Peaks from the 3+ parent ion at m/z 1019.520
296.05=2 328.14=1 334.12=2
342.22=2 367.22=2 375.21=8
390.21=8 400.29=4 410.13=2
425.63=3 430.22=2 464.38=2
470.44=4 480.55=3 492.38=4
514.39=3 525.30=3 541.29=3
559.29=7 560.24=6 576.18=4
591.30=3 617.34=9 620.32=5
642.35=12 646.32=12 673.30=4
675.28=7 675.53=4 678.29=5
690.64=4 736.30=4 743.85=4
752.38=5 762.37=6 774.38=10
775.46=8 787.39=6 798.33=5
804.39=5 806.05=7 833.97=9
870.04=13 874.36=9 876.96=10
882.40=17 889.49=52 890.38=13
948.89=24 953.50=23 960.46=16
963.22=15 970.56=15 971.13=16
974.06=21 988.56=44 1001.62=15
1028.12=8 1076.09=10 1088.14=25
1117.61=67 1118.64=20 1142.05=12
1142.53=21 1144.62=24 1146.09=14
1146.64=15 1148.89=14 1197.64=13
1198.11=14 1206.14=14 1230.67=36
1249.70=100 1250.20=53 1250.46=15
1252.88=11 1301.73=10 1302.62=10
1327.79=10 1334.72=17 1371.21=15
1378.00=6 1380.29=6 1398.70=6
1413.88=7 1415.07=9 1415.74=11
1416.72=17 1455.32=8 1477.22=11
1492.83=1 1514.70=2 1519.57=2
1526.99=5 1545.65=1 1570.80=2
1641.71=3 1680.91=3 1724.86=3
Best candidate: VSEDQPILLDRFLNDALEVDVDAVADGK
Posterior probability: 0.99
Molecular formula: C133H214N34O48 | Bonds covered: 16 of 27 | Species: Acidithiobacillus caldus | Stretches of unproven order: V1-E3, D4-Q5, P6-I7, L9-D10, R11-F12, D22-V24, A25-K28
Assignments: 390.21 (y4), 675.28 (y7), 774.38 (y8), 889.49 (y9), 988.56 (y10), 1117.61 (y11), 1230.67 (y12), 1301.73 (y13), 1416.72 (y14), 974.06 (y18(2+)), 1088.14 (y20(2+)), 1144.62 (y21(2+)), 1371.21 (y25(2+)), 559.29 (b5), 882.40 (b8), 1413.88 (b12), 1526.99 (b13), 1142.53 (b20(2+)), 1398.70 (y14-H2O), 541.29 (b5-H2O), 752.38 (b7-NH3), 970.56 (b17(2+) or y10-H2O), 890.38 (y9 M+1), 1118.64 (y11 M+1)

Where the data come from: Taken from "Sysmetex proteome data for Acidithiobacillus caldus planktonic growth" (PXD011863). The biological source of the sample is Acidithiobacillus caldus. Sample conditions: material: planktonic cells. Cleaved with trypsin. Measurements were performed with LTQ Orbitrap Elite as the instrument. Fragment m/z values are accurate only to about 0.5.